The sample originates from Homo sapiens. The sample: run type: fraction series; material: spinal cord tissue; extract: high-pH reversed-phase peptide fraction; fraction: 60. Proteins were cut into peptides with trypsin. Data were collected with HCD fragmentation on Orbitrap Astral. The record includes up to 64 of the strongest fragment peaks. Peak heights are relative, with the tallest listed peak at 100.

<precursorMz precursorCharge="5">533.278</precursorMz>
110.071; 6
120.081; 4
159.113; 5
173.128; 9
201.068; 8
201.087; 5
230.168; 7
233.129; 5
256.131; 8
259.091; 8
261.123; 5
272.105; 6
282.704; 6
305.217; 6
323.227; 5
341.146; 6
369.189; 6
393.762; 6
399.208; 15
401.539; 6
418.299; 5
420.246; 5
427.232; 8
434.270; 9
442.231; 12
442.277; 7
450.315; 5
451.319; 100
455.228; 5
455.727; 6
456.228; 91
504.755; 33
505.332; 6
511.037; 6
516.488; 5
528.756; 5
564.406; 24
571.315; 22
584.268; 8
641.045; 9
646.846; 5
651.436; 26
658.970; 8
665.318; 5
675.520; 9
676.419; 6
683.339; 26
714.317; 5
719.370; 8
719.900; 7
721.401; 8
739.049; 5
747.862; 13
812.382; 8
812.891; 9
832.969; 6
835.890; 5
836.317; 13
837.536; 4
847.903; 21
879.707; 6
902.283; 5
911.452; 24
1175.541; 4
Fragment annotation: {"451.32": "y1 +K[TMTpro]", "564.41": "y2 +L", "282.70": "y2++", "651.44": "y3 +S", "837.54": "y5 +SV", "442.28": "b1 +[TMTpro]-H", "571.32": "b2 +E", "399.21": "b4++ +PE", "911.45": "b5 +N", "456.23": "b5++", "504.76": "b6++ +P", "683.34": "b9++ +PPY", "747.86": "b10++ +E", "812.38": "b11++ +E", "847.90": "b12++ +A", "201.09": "EA internal", "233.13": "PY-CO internal", "259.09": "EE internal", "261.12": "PY internal", "341.15": "PEN internal", "455.23": "PPPY internal", "584.27": "PPPYE internal", "110.07": "imm. H", "812.89": "b11++ M+1"}
Proposed peptide: [TMTpro]-HEPENPPPYEEAMSVSLK[TMTpro] (99%)
Formula: C106[13C]14H186N24[15N]4O37S; Bond coverage: 13 of 17; Protein: Reticulon-4 (RTN4, Q9NQC3); Residues: 651-668; Species: Homo sapiens; Neutral mass: 2661.354 Da